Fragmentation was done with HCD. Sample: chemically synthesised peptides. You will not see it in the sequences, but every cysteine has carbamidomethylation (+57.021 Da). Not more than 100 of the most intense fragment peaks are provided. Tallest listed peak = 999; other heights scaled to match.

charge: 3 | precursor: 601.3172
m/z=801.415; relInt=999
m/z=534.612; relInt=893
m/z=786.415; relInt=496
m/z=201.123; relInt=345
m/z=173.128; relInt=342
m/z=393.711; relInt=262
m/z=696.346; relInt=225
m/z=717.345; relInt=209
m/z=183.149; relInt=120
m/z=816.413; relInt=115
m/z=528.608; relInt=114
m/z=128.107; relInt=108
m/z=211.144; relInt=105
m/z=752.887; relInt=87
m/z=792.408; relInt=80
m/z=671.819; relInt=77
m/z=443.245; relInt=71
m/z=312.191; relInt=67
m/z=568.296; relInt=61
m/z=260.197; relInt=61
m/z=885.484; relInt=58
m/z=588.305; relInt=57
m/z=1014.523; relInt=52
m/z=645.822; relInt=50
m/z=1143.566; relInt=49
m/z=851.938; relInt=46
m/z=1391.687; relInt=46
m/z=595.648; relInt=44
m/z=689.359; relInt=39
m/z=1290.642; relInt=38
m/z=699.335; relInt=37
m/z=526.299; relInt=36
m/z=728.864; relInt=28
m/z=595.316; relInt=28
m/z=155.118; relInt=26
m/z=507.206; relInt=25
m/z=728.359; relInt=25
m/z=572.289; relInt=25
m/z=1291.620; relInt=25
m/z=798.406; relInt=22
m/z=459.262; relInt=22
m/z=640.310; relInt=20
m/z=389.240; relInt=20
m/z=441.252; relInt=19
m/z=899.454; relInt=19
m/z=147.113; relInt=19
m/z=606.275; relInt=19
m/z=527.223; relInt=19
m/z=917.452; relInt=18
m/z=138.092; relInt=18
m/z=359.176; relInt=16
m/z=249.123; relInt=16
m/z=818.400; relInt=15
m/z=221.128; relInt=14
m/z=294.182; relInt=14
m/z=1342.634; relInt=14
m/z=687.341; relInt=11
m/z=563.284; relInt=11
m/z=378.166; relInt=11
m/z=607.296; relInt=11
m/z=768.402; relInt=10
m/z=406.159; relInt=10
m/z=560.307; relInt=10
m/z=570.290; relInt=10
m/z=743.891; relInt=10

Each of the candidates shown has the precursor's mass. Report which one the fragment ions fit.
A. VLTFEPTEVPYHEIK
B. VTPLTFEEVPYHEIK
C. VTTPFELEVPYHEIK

Answer: B, VTPLTFEEVPYHEIK.

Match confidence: firm
Peak identities: 147.113 is y1, 173.128 is a2, 183.149 is int(PL-CO), 201.123 is b2, 211.144 is int(PL), 221.128 is int(TF-CO), 249.123 is int(TF), 260.197 is y2, 294.182 is int(TPL-H2O), 312.191 is int(TPL), 378.166 is int(TFE), 389.240 is y3, 393.711 is y6++, 406.159 is int(FEE), 443.245 is y7++, 459.262 is int(PLTF), 507.206 is int(TFEE), 526.299 is y4, 527.223 is int(PYHE), 534.612 is y13+++, 563.284 is y9-H2O++, 568.296 is y14+++, 572.289 is y9++, 588.305 is int(PLTFE), 595.316 is precursor-H2O+++, 595.648 is precursor-H2O+++ M+1, 640.310 is int(PYHEI), 645.822 is y10++, 687.341 is y11-H2O++, 689.359 is y5, 696.346 is y11++, 717.345 is int(PLTFEE), 752.887 is y12++, 768.402 is y6-H2O, 786.415 is y6, 792.408 is y13-H2O++, 801.415 is y13++, 851.938 is y14++, 885.484 is y7, 899.454 is b8-H2O, 1014.523 is y8, 1143.566 is y9, 1290.642 is y10, 1391.687 is y11